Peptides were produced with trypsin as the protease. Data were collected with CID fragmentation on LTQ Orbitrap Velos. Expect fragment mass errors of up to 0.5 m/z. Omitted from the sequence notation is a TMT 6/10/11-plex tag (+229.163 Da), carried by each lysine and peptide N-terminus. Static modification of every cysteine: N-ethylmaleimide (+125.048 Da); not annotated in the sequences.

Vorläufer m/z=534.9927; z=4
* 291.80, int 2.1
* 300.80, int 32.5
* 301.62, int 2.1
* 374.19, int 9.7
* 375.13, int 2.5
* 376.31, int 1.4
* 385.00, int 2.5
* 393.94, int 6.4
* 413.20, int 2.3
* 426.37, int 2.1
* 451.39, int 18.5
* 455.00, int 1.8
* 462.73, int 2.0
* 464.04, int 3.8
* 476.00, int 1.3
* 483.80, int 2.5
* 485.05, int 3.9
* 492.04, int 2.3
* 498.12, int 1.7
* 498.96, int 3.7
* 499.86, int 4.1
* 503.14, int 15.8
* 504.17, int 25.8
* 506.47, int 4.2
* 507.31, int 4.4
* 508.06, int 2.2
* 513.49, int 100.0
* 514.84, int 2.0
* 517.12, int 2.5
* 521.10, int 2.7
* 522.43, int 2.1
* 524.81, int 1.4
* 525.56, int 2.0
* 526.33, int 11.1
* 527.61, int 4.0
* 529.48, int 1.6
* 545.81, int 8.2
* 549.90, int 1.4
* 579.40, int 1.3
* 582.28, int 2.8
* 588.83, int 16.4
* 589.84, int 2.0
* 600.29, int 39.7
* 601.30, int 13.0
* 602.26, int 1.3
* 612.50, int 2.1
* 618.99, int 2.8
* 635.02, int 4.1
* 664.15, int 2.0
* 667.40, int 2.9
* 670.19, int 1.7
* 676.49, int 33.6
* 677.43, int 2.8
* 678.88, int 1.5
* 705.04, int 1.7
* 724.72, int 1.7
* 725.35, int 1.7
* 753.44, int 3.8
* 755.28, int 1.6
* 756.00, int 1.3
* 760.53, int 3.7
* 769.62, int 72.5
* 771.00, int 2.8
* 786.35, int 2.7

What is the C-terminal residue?
Arginine (R)

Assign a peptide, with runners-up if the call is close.
- PHHDYCEDWPEAQR [99%]

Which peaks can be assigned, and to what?
300.80 y5^2; 374.19 y3; 375.13 y3 iso1; 451.39 y7^2 or b8^3; 503.14 y4; 513.49 b9^3; 545.81 b10^3; 582.28 y5-H2O; 588.83 b11^3; 600.29 y5; 676.49 b8^2; 769.62 b9^2; 786.35 y6

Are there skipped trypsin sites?
There are none.

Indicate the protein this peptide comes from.
ER membrane protein complex subunit 8 (Emc8, O70378), residues 153 to 166 (not unique: other genes encoding it, 1).

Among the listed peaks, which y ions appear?
y3, y4, y5 and y6.

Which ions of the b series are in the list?
b8, b9, b10 and b11.